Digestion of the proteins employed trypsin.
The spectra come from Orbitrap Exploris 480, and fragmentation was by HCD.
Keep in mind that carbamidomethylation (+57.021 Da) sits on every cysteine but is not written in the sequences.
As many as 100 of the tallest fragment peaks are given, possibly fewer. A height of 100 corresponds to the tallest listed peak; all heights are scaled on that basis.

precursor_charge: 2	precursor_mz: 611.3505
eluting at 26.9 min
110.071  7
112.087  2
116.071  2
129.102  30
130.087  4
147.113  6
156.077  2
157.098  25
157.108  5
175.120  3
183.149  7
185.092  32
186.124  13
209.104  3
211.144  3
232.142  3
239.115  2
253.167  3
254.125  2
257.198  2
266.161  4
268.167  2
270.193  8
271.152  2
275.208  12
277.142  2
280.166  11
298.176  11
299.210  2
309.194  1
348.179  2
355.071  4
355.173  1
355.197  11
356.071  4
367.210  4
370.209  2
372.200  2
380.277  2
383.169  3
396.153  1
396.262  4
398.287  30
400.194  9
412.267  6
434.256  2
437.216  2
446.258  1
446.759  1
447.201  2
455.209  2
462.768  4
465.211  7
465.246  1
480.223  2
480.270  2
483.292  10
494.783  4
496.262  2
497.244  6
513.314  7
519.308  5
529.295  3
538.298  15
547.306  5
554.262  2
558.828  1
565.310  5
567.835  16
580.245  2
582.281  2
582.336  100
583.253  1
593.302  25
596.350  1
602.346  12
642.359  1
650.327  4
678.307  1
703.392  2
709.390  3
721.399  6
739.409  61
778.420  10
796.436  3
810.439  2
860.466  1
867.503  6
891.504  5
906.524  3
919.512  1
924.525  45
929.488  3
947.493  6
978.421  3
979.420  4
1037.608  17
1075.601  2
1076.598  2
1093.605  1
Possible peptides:
1. SPIGKPETHKK (0.99)
Elemental formula: C54H92N16O16; Monoisotopic mass: 1220.6877 Da; Mass error: -1.0 ppm; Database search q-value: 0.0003
Peak annotations: 147.113 = y(1) | 275.208 = y(2) | 412.267 = y(3) | 513.314 = y(4) | 642.359 = y(5) | 739.409 = y(6) | 370.209 = y(6)++ | 867.503 = y(7) | 434.256 = y(7)++ | 924.525 = y(8) | 462.768 = y(8)++ | 1037.608 = y(9) | 519.308 = y(9)++ | 567.835 = y(10)++ | 185.092 = b(2) | 298.176 = b(3) | 355.197 = b(4) | 483.292 = b(5) | 709.390 = b(7) | 810.439 = b(8) | 947.493 = b(9) | 538.298 = b(10)++ | 129.102 = y(1)-H2O | 130.087 = y(1)-NH3 | 257.198 = y(2)-H2O | 721.399 = y(6)-H2O | 558.828 = y(10)-H2O++ | 280.166 = b(3)-H2O | 929.488 = b(9)-H2O | 465.246 = b(9)-H2O++ | 529.295 = b(10)-H2O++ | 157.098 = a(2) | 602.346 = p-H2O++ | 183.149 = PI-CO internal | 186.124 = GK internal | 211.144 = PI internal | 239.115 = TH internal | 266.161 = HK internal | 268.167 = PIG internal | 299.210 = IGK internal | 367.210 = THK internal | 396.262 = PIGK internal | 465.211 = PETH internal | 593.302 = PETHK internal | 110.071 = immonium H